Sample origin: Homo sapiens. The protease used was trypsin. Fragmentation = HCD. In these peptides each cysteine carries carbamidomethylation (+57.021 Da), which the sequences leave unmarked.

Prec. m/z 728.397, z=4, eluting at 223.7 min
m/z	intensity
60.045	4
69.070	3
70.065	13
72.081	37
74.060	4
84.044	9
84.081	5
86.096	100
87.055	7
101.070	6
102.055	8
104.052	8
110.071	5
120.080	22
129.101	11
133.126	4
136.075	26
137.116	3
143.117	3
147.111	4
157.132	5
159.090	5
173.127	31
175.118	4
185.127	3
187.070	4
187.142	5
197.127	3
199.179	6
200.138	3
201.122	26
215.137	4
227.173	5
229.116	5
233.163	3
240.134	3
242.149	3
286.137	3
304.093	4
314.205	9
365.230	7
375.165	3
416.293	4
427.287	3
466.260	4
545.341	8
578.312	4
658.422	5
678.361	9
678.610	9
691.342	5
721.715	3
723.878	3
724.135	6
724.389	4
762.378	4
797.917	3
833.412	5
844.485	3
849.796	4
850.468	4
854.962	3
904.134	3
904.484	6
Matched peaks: {"60.045": "a1", "72.081": "imm V", "84.044": "imm E-H2O", "84.081": "imm K-NH3", "86.096": "imm L/I", "87.055": "imm N", "102.055": "imm E", "120.080": "imm F", "136.075": "imm Y", "157.132": "internal AL-CO", "173.127": "a2", "175.118": "y1", "185.127": "internal AL", "187.070": "internal DA", "199.179": "internal LI-CO", "200.138": "y3-NH3²⁺", "201.122": "b2", "227.173": "internal LI", "229.116": "internal EV", "314.205": "internal LIS", "365.230": "y6²⁺", "416.293": "y3", "466.260": "y8²⁺", "545.341": "y4", "658.422": "y5", "678.361": "y23⁴⁺", "678.610": "y23⁴⁺ M+1", "691.342": "b6-NH3", "723.878": "prec-H2O⁴⁺", "724.135": "prec-NH3⁴⁺", "724.389": "prec-NH3⁴⁺ M+1", "797.917": "b13²⁺", "844.485": "y7", "849.796": "y22³⁺", "904.134": "y23³⁺"}
Proposed sequence: SLYSEKEVFIRELISNASDALEKLR, good, 90%
Mods: none
Calculated monoisotopic mass: 2909.5498 Da
Backbone bonds with an ion: 10 of 24
Protein match: Heat shock protein 75 kDa, mitochondrial (TRAP1, Q12931)
Residues: 104-128
Species: Homo sapiens
Order not fixed by the main ion series: S1-L2, S4-L13, I14-A17, K23-L24